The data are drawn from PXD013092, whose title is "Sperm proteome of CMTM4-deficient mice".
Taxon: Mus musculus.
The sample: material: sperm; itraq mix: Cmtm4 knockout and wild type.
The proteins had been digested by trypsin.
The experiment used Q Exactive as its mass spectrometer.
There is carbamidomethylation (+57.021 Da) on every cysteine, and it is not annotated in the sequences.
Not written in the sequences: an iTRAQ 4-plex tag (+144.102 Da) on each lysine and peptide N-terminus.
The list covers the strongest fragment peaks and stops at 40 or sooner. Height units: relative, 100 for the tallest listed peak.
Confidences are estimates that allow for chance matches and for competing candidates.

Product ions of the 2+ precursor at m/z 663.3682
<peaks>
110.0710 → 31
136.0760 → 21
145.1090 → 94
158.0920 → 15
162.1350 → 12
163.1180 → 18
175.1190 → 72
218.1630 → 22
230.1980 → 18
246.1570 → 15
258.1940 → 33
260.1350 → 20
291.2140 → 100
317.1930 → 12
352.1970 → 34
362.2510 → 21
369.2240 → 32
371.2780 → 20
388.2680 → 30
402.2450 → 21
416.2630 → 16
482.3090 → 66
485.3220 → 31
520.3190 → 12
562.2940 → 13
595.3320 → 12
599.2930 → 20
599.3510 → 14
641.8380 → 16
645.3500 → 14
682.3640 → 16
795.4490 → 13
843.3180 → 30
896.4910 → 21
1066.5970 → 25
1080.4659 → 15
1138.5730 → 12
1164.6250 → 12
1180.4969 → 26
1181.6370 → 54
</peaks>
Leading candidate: N[+0.9840]GLTLSPVSHR
Confidence in the match: 99%
Competing matches: none found
PTMs: deamidation on N1
Chemical formula: C54[13C]3H96N17[15N]O18
Taxon: Mus musculus
Observed mass: 1324.722 Da
Order not shown by the fragments: G2-L3, P7-H10
Identified fragments: H immonium (110.07); tag ion (145.11); y1-NH3+ (158.09); y1+ (175.12); b1+ (260.14); a3+ (402.25); y5+ (595.33); y6+ (682.36); y7+ (795.45); y8+ (896.49); y10+ (1066.60)